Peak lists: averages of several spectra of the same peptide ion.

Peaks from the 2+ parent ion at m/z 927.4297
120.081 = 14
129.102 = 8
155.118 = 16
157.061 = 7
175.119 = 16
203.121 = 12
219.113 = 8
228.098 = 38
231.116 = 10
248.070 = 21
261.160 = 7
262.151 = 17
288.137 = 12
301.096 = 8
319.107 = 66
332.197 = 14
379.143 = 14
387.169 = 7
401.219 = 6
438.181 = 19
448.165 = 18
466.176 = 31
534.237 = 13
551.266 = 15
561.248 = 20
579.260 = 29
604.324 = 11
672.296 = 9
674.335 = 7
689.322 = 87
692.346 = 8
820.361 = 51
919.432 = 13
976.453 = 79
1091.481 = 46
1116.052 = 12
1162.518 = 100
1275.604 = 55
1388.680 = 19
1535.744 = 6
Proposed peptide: SC(cam)AFLIADGVMPSNESR - secure, 99%
Mods: carbamidomethylation on C2; Monoisotopic mass: 1852.8448 Da; Share of listed intensity explained: 88%; Bonds covered: 12 of 16
Assigned peaks:
immonium F	120.081
y1	175.119
int VM-28	203.121
int AF	219.113
int VM	231.116
b2	248.070
int FL	261.160
y2	262.151
int GVM	288.137
b3-18	301.096
b3	319.107
int AFL	332.197
int C(cam)AF	379.143
a4	438.181
b4-18	448.165
b4	466.176
a5	551.266
b5-18	561.248
b5	579.260
y6-17	672.296
b6-18	674.335
y6	689.322
b6	692.346
y7	820.361
y8	919.432
y9	976.453
y10	1091.481
y11	1162.518
y12	1275.604
y13	1388.680
y14	1535.744

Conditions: The sample is from Escherichia coli. Fragmented using HCD.